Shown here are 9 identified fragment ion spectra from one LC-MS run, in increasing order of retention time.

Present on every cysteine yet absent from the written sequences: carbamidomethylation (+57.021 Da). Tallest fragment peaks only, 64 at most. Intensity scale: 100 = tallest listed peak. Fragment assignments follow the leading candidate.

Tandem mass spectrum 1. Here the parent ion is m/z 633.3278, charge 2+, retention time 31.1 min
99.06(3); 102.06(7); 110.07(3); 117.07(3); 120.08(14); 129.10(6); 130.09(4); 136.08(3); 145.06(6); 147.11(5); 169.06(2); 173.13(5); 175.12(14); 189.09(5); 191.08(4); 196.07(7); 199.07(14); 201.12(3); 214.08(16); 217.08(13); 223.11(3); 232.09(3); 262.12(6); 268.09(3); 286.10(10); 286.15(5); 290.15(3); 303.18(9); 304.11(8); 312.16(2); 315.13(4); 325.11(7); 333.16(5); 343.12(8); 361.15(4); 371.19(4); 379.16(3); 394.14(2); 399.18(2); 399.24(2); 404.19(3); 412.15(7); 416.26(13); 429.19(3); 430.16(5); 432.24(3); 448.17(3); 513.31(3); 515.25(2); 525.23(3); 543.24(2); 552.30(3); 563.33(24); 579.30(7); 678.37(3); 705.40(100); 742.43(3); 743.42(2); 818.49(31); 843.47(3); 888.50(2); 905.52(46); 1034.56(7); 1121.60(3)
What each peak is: 175.12 = y1 +R, 303.18 = y2 +Q, 416.26 = y3 +I, 563.33 = y4 +F, 705.40 = y6 +AA, 818.49 = y7 +I, 905.52 = y8 +S, 1034.56 = y9 +E, 1121.60 = y10 +S, 145.06 = b2 +GS, 232.09 = b3 +S, 448.17 = b5 +ES, 286.15 = y2-NH3, 399.24 = y3-NH3, 888.50 = y8-NH3, 552.30 = y10-H2O^2+, 214.08 = b3-H2O, 343.12 = b4-H2O, 430.16 = b5-H2O, 543.24 = b6-H2O, 117.07 = a2, 173.13 = SI-CO internal, 189.09 = SE-CO internal, 199.07 = SE-H2O internal, 201.12 = SI internal, 217.08 = SE internal, 286.10 = SSE-H2O internal, 290.15 = AAF internal, 304.11 = SSE internal, 102.06 = immonium E, 120.08 = immonium F
Suggested sequence: GSSESIAAFIQR
Conf.: very strong, 99%
Modified residues: none | Mass error: -0.1 ppm | Explained intensity: 75% | Cleavages seen: 9 of 11

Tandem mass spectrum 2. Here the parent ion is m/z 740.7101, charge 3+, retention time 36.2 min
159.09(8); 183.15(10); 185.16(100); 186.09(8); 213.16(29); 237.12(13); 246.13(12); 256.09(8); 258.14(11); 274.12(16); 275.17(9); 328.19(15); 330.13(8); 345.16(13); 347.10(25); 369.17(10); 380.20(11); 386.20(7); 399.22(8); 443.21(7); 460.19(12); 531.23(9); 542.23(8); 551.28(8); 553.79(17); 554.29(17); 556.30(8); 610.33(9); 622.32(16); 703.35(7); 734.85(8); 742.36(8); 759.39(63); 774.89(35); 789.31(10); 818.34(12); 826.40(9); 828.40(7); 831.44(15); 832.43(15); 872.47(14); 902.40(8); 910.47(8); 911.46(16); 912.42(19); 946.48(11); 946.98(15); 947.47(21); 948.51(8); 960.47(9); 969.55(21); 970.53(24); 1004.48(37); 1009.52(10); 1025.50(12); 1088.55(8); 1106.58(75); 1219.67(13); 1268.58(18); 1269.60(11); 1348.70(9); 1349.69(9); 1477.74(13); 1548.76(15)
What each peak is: 275.17 = y2 +QK, 551.28 = y4 +FE, 622.32 = y5 +A, 872.47 = y7 +IH, 1009.52 = y8 +H, 1106.58 = y9 +P, 553.79 = y9^2+, 1219.67 = y10 +L, 610.33 = y10^2+, 1348.70 = y11 +E, 1477.74 = y12 +E, 774.89 = y13^2+ +A, 831.44 = y14^2+ +L, 911.46 = y15^2+ +C, 946.98 = y16^2+ +A, 1004.48 = y17^2+ +N[Deamidated], 213.16 = b2 +LV, 328.19 = b3 +N[Deamidated], 399.22 = b4 +A, 258.14 = y2-NH3, 386.20 = y3-H2O, 185.16 = a2, 246.13 = CL-CO internal, 274.12 = CL internal, 330.13 = AEE internal, 345.16 = ACL internal, 347.10 = N[Deamidated]AC internal, 443.21 = LAEE internal, 460.19 = N[Deamidated]ACL internal, 556.30 = PHIHA internal, 554.29 = y9^2+ isotope, 947.47 = y16^2+ isotope
Suggested sequence: LVN[Deamidated]ACLAEELPHIHAFEQK
Conf.: very strong, 99%
Modified residues: deamidation on N3 | Mass error: +1.8 ppm | Explained intensity: 60% | Cleavages seen: 14 of 18

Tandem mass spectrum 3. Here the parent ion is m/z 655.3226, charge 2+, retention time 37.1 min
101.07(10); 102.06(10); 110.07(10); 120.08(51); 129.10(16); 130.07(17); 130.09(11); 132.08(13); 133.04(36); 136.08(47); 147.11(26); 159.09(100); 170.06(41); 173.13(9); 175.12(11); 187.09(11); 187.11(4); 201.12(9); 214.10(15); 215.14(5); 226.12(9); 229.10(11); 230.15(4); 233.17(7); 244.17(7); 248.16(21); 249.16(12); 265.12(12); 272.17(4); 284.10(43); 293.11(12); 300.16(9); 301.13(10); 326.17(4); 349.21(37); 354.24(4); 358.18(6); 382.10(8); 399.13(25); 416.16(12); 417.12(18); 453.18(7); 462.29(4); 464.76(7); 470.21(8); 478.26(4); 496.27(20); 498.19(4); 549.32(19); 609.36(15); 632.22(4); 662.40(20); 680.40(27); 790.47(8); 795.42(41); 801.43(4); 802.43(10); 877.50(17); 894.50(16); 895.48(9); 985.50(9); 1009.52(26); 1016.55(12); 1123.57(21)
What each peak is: 147.11 = y1 +K, 248.16 = y2 +T, 349.21 = y3 +T, 496.27 = y4 +F, 609.36 = y5 +L, 680.40 = y6 +A, 795.42 = y7 +D, 894.50 = y8 +V, 1009.52 = y9 +D, 1123.57 = y10 +N, 301.13 = b2 +WN, 416.16 = b3 +D, 129.10 = y1-H2O, 130.09 = y1-NH3, 230.15 = y2-H2O, 478.26 = y4-H2O, 284.10 = b2-NH3, 399.13 = b3-NH3, 300.16 = DAL internal, 120.08 = immonium F, 159.09 = immonium W
Suggested sequence: WNDVDALFTTK
Conf.: very strong, 99%
Modified residues: none | Mass error: -3.3 ppm | Explained intensity: 52% | Cleavages seen: 10 of 10

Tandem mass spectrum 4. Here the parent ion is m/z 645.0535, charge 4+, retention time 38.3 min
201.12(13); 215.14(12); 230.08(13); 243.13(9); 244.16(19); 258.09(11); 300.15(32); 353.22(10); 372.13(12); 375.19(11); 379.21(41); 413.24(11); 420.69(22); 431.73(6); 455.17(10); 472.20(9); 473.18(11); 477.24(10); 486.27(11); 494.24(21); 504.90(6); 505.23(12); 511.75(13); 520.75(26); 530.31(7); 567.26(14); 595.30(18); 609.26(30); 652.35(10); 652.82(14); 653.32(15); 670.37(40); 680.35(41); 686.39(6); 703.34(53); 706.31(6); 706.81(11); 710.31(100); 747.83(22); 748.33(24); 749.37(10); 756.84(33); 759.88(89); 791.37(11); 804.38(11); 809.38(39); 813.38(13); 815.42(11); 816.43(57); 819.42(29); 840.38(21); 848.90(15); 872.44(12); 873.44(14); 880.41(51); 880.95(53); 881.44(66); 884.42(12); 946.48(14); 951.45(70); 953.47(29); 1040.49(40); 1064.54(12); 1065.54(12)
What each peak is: 379.21 = y3 +FGR, 494.24 = y4 +D, 609.26 = y5 +D, 710.31 = y6 +T, 809.38 = y7 +V, 880.41 = y8 +A, 951.45 = y9 +A, 1064.54 = y10 +L, 567.26 = b5, 680.35 = b6 +I, 840.38 = b7 +C, 420.69 = b7^2+, 953.47 = b8 +L, 477.24 = b8^2+, 1040.49 = b9 +S, 520.75 = b9^2+, 706.31 = b12^2+ +PCN, 756.84 = b13^2+ +T, 504.90 = b13^3+, 813.38 = b14^2+ +L, 848.90 = b15^2+ +A, 884.42 = b16^2+ +A, 791.37 = y7-H2O, 511.75 = b9-H2O^2+, 747.83 = b13-H2O^2+, 748.33 = b13-NH3^2+, 804.38 = b14-H2O^2+, 652.35 = a6, 201.12 = SI internal, 215.14 = TL internal, 258.09 = PC internal, 372.13 = PCN internal, 473.18 = PCNT internal, 505.23 = b13^3+ isotope, 706.81 = b12^2+ isotope, 1065.54 = y10 isotope
Suggested sequence: RHGESICLSPCNTLAAVTDDFGR selected as M+1
Conf.: strong, 90%
Modified residues: only the fixed ones | Explained intensity: 56% | Cleavages seen: 14 of 22
Likely interfering peptide: GIEILTDMSRPVELSDR (3+), giving 300.15 = b3, 413.24 = b4, 815.42 = y7, 873.44 = b8

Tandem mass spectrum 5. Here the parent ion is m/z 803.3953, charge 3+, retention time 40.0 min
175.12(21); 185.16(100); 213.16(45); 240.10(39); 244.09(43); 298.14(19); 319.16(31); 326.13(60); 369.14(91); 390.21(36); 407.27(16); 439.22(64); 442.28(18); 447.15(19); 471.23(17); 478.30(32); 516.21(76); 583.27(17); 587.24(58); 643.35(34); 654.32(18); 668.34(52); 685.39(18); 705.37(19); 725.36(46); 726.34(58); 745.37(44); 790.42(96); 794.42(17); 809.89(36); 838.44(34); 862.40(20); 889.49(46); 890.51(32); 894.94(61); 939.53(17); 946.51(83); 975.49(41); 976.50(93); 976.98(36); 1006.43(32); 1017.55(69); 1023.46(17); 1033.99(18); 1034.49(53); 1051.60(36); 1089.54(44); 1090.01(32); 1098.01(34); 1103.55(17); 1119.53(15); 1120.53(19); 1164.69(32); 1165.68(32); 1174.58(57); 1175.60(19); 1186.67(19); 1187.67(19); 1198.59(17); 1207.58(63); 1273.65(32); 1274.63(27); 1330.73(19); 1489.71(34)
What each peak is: 319.16 = y3 +GDK, 583.27 = y5 +TY, 654.32 = y6 +A, 725.36 = y7 +A, 838.44 = y8 +L, 975.49 = y9 +H, 1103.55 = y10 +Q, 1174.58 = y11 +A, 1273.65 = y12 +V, 1489.71 = y14 +SE, 745.37 = y14^2+, 809.89 = y15^2+ +E, 894.94 = y17^2+ +GL, 1033.99 = y19^2+ +DY, 1098.01 = y20^2+ +Q, 213.16 = b2 +LV, 439.22 = b4-NH3, 185.16 = a2, 976.50 = y9 isotope, 1034.49 = y19^2+ isotope
Suggested sequence: LVQDYGLESEVAQHLAATYGDK selected as M+1
Conf.: strong, 90%
Modified residues: none | Explained intensity: 36% | Cleavages seen: 14 of 21

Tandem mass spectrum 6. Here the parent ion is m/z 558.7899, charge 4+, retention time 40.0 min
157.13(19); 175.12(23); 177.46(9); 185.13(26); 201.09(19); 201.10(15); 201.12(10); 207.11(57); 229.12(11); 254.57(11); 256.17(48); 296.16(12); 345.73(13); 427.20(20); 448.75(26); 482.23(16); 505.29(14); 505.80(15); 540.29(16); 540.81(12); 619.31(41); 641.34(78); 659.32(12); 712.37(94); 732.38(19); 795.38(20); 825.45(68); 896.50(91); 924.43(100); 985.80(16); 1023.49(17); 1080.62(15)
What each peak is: 175.12 = y1 +R, 427.20 = y3 +HD, 540.29 = y4 +L, 641.34 = y5 +T, 712.37 = y6 +A, 825.45 = y7 +L, 896.50 = y8 +A, 448.75 = y8^2+, 505.29 = y9^2+ +I, 1080.62 = y10 +A, 540.81 = y10^2+, 795.38 = b8, 924.43 = b9 +E, 1023.49 = b10 +V, 207.11 = a2, 157.13 = AI-CO internal, 185.13 = AI internal, 201.09 = AE internal, 201.12 = EV-CO internal, 229.12 = EV internal, 256.17 = AIA internal, 482.23 = PPSAE internal, 505.80 = y9^2+ isotope
Suggested sequence: SFAHPPSAEVEAIALATLHDR
Conf.: very strong, 99%
Modified residues: none | Mass error: -1.3 ppm | Explained intensity: 84% | Cleavages seen: 12 of 20

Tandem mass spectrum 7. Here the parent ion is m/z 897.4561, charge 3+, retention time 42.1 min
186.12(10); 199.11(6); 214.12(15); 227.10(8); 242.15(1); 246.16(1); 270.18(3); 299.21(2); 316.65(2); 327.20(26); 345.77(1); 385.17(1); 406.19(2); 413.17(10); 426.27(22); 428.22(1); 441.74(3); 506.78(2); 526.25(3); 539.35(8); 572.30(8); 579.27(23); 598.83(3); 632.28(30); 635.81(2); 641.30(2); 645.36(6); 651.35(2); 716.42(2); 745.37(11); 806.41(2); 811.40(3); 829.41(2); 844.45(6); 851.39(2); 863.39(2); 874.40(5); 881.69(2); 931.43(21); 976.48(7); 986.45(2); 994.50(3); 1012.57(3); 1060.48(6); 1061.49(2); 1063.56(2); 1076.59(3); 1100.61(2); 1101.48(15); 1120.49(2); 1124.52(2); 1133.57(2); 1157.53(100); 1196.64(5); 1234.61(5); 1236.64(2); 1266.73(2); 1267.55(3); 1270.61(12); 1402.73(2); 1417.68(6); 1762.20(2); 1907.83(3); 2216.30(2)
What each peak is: 246.16 = y2 +AR, 406.19 = y3 +C, 632.28 = y5 +PE, 316.65 = y5^2+, 745.37 = y6 +L, 874.40 = y7 +E, 931.43 = y8 +G, 1060.48 = y9 +E, 1157.53 = y10 +P, 579.27 = y10^2+, 1270.61 = y11 +L, 635.81 = y11^2+, 1417.68 = y12 +F, 214.12 = b2 +NV, 327.20 = b3 +L, 426.27 = b4 +V, 539.35 = b5 +I, 1402.73 = b14-NH3, 186.12 = a2, 299.21 = a3, 199.11 = PE-CO internal, 227.10 = PE internal, 270.18 = VIG internal, 413.17 = PEGE internal, 526.25 = PEGEL internal
Suggested sequence: NVLVIGTTGSQTTFLPEGELPECAR selected as M+1
Conf.: strong, 90%
Modified residues: only the fixed ones | Explained intensity: 74% | Cleavages seen: 14 of 24

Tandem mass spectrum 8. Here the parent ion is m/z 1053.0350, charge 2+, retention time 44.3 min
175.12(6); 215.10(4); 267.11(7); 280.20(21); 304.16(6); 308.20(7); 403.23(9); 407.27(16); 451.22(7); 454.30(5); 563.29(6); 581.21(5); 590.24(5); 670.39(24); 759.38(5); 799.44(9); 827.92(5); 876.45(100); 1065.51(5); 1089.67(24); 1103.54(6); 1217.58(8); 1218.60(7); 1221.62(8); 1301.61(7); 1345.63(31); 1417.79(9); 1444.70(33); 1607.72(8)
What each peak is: 175.12 = y1 +R, 304.16 = y2 +E, 403.23 = y3 +V, 670.39 = y6 +PAV, 1103.54 = y9 +CCL, 1217.58 = y10 +N, 1345.63 = y11 +Q, 1444.70 = y12 +V, 827.92 = y14^2+ +PI, 876.45 = y15^2+ +P, 451.22 = b4, 308.20 = LPP internal, 407.27 = PPIV internal
Suggested sequence: [Gln->pyro-Glu]-QELPPIVQNCCLPAVVER
Conf.: strong, 90%
Modified residues: cyclisation to pyroglutamate on the N-terminus | Mass error: +5.2 ppm | Explained intensity: 65% | Cleavages seen: 10 of 17

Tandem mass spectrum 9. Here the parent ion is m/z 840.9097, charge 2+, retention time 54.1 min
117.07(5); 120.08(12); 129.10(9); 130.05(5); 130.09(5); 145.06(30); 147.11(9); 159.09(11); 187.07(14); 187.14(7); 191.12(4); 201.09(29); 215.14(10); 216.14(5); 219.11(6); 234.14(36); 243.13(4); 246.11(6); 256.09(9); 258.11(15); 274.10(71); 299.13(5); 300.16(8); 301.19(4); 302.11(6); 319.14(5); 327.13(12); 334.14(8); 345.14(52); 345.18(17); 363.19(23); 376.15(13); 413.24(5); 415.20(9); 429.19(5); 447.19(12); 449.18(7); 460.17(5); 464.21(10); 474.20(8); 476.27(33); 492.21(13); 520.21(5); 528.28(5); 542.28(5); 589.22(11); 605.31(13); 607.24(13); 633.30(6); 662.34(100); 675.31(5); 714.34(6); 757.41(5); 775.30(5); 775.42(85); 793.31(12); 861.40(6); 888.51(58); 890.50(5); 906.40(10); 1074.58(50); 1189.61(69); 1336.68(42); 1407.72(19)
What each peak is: 147.11 = y1 +K, 234.14 = y2 +S, 363.19 = y3 +E, 476.27 = y4 +I, 605.31 = y5 +E, 662.34 = y6 +G, 775.42 = y7 +L, 888.51 = y8 +L, 1074.58 = y9 +W, 1189.61 = y10 +D, 1336.68 = y11 +F, 1407.72 = y12 +A, 145.06 = b2 +SG, 274.10 = b3 +E, 345.14 = b4 +A, 492.21 = b5 +F, 607.24 = b6 +D, 793.31 = b7 +W, 906.40 = b8 +L, 129.10 = y1-H2O, 130.09 = y1-NH3, 216.14 = y2-H2O, 345.18 = y3-H2O, 757.41 = y7-H2O, 256.09 = b3-H2O, 327.13 = b4-H2O, 474.20 = b5-H2O, 589.22 = b6-H2O, 775.30 = b7-H2O, 117.07 = a2, 246.11 = a3, 464.21 = a5, 187.07 = GE internal, 191.12 = AF-CO internal, 201.09 = EA internal, 215.14 = EI-CO internal, 219.11 = AF internal, 243.13 = EI internal, 258.11 = GEA internal, 300.16 = LGE internal, 334.14 = AFD internal, 413.24 = LLGE internal, 415.20 = DWL internal, 449.18 = FDW internal, 528.28 = DWLL internal, 120.08 = immonium F, 159.09 = immonium W
Suggested sequence: SGEAFDWLLGEIESK
Conf.: very strong, 99%
Modified residues: none | Mass error: +0.3 ppm | Explained intensity: 90% | Cleavages seen: 13 of 14

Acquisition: Taxonomy: Homo sapiens. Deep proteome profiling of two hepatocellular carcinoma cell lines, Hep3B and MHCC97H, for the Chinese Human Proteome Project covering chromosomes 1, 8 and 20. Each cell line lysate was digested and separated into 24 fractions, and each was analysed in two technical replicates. Fragmentation used: HCD.